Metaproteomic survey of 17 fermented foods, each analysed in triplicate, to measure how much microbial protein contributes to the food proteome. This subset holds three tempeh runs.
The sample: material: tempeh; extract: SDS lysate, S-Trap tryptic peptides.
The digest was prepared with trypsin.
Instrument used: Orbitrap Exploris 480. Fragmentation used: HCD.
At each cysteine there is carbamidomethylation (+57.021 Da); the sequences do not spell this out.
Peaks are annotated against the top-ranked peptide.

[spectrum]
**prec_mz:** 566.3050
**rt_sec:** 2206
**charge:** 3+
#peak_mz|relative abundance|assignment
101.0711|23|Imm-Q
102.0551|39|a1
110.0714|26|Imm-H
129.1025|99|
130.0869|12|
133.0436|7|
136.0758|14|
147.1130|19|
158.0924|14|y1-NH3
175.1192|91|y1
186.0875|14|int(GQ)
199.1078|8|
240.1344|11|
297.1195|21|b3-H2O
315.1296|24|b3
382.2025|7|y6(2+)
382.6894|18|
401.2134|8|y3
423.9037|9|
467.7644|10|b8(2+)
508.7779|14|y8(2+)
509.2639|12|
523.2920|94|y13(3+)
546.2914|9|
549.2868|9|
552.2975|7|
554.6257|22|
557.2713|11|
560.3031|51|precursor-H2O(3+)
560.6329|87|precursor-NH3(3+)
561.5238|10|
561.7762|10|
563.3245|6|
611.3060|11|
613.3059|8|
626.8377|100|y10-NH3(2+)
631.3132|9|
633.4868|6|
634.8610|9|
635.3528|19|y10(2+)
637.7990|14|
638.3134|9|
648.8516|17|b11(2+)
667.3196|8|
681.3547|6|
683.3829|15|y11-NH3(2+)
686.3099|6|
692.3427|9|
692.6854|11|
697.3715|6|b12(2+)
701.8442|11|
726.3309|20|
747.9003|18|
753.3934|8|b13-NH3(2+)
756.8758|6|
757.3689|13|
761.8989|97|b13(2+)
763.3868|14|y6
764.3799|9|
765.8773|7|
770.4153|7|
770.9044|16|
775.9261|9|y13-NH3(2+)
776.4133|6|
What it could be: {"EGQIPRPRPQHPER": 0.99}
Modifications: none | Calculated mass: 1695.8917 Da | Mass error: +0.8 ppm | Share of listed intensity explained: 61% | Bond coverage: 8 of 13 | Cleavage: one end was not made by the enzyme